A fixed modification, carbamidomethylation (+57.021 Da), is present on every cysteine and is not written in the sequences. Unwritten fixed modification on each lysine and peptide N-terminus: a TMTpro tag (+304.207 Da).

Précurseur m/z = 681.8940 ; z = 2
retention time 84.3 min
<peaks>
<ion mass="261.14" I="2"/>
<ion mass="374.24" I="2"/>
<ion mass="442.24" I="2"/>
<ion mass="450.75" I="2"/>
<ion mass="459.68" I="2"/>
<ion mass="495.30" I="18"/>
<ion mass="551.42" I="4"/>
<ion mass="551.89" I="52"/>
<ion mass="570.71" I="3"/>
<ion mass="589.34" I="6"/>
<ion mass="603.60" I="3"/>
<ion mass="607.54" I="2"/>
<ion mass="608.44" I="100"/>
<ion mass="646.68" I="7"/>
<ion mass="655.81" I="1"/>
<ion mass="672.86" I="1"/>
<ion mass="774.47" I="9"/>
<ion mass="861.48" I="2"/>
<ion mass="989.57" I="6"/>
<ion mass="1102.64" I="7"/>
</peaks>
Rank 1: AVEAVSGALLE, probable
Formula: C54[13C]7H104N12[15N]2O20 | Monoisotopic mass: 1361.7727 Da | Backbone bonds with an ion: 4 of 10 | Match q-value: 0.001 | Protein: Chaperonin GroEL (groEL, A0A291QB28) | Organism: Streptomyces formicae | Measured neutral mass: 1361.773 Da | Termini: one end was not made by the enzyme | Order not fixed by the main ion series: A1-V5, G7-A8, L10-E11
Peaks accounted for: 261.14 (y(2)+), 374.24 (y(3)+), 495.30 (b(8)++), 589.34 (y(6)+), 774.47 (b(5)+), 861.48 (b(6)+), 989.57 (b(8)+), 1102.64 (b(9)+)

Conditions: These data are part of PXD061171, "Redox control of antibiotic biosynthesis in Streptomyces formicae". The origin of the sample is Streptomyces formicae. Sample details: material: whole-cell biomass; medium: SFM agar; time: 5 days growth. Protein cleavage by trypsin. Which instrument and fragmentation? Orbitrap Eclipse and CID. Low-resolution MS/MS; allow 0.5 m/z on fragment masses.